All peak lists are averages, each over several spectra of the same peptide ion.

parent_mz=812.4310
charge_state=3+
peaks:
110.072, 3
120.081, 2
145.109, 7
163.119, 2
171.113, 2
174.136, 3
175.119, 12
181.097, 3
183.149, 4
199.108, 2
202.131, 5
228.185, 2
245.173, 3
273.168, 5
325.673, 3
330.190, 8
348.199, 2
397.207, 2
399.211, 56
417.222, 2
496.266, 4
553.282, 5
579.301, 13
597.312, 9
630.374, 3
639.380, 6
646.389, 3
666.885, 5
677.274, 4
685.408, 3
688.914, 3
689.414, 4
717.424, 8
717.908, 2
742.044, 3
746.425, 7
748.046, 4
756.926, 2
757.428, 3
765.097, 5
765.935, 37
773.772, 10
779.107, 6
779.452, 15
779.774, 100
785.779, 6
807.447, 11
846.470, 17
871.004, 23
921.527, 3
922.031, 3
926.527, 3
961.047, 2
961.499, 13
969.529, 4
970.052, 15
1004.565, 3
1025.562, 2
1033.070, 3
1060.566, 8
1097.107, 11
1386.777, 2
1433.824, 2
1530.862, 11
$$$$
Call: [iTRAQ4plex]-GAGS[Phospho]PTPLPTK[iTRAQ4plex]VDEATSGLIR
Estimated probability: 95%
Modifications: an iTRAQ 4-plex tag on the N-terminus, phosphorylation on S4 and an iTRAQ 4-plex tag on K11 | Calculated mass: 2434.2712 Da | Share of listed intensity explained: 78% | Backbone bonds with an ion: 14 of 20 | Source protein: BRD4-interacting chromatin-remodeling complex-associated protein (Bicra, F8VPZ9) | Taxon: Mus musculus
Explained peaks: 779.774 is parent-H3PO4+++, 399.211 is b4-H3PO4, 765.935 is y13++, 871.004 is y15++, 846.470 is y8, 970.052 is y17++, 961.499 is y9, 175.119 is y1, 1530.862 is y13, 807.447 is b8-H3PO4, 597.312 is b6-H3PO4, 1060.566 is y10, 717.424 is y7, 330.190 is b3, 746.425 is b13-H3PO4++, 145.109 is intact tag, 639.380 is b11-H3PO4++, 273.168 is b2, 202.131 is b1, 666.885 is y11++, 496.266 is b5-H3PO4, 689.414 is b12-H3PO4++ isotope, 677.274 is b6-H2O, 245.173 is a2, 1033.070 is y19-H3PO4++, 922.031 is y16++ isotope, 646.389 is y6, 174.136 is a1, 1004.565 is y18-H3PO4++, 688.914 is b12-H3PO4++, 757.428 is y13-NH3++, 685.408 is PTK[iTRAQ4plex]VD internal, 921.527 is y16++, 181.097 is PT-H2O internal, 199.108 is PT internal, 756.926 is y13-H2O++, 1025.562 is b19-H3PO4++, 961.047 is y17-H2O++, 171.113 is GL internal

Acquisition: Sample source (organism): Mus musculus. MS/MS fragmentation: HCD.